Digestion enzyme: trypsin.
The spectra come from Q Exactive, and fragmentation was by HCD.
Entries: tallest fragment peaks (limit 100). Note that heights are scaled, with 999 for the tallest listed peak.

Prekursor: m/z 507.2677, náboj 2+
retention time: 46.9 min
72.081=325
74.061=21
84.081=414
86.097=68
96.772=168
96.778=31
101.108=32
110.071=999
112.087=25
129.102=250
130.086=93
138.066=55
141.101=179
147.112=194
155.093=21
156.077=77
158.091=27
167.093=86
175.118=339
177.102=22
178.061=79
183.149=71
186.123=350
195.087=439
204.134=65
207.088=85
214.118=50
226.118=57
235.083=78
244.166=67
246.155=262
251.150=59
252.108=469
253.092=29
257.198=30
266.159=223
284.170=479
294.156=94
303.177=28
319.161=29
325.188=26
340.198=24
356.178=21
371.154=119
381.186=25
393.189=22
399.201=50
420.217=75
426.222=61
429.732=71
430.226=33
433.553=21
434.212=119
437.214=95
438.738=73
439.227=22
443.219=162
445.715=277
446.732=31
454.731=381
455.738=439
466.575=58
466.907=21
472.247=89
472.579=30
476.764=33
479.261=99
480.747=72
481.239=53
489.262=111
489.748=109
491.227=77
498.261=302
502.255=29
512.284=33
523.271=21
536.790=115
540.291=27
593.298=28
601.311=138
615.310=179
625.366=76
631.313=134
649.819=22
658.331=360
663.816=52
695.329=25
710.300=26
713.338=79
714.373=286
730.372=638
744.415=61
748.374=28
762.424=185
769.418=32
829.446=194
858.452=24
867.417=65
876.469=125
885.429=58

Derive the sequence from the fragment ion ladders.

The precursor is at m/z 507.2677, its charge is 2+, and its neutral mass is 1012.521 Da.

Series: y; read from: C-terminus; start: water plus a proton (19.018):
y1 147.112: +128.094 = K
y2 284.170: +137.058 = H
y3 399.201: +115.031 = D
y4 512.284: +113.083 = L/I
y5 625.366: +113.082 = L/I
y6 762.424: +137.058 = H
y7 876.469: +114.045 = N
MH+ - last y ion: 137.06 = H

b ions read from the N-terminal end; the starting point is a proton (1.007):
b2 252.108: +251.101 = a gap that could be H + N
b4 502.255: +250.147 = a gap that could be H + L/I
b6 730.372: +228.117 = a gap that could be D + L/I, or E + V
b7 867.417: +137.045 = H
What remains between the final b ion and the whole peptide (MH+, less water)? 128.10 = K

HNHLLDHK is the matched peptide, and its calculated mass is 1012.520 Da. Telling L from I takes more than these masses.

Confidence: confident
Explained peaks: 110.071 = imm(H), 730.372 = b6+, 284.170 = y2+, 252.108 = b2+, 84.081 = imm(K-NH3), 498.261 = parent-H2O++, 129.102 = y1-H2O+, 266.159 = y2-H2O+, 147.112 = y1+, 762.424 = y6+, 876.469 = y7+, 371.154 = b3-H2O+, 434.212 = b7++, 479.261 = internal HLLD, 130.086 = y1-NH3+, 713.338 = b6-NH3+, 235.083 = b2-NH3+, 625.366 = y5+, 438.738 = y7++, 429.732 = y7-H2O++, 86.097 = imm(L/I), 867.417 = b7+, 744.415 = y6-H2O+, 399.201 = y3+, 512.284 = y4+, 430.226 = y7-NH3++, 101.108 = imm(K), 502.255 = b4+, 381.186 = y3-H2O+, 858.452 = y7-H2O+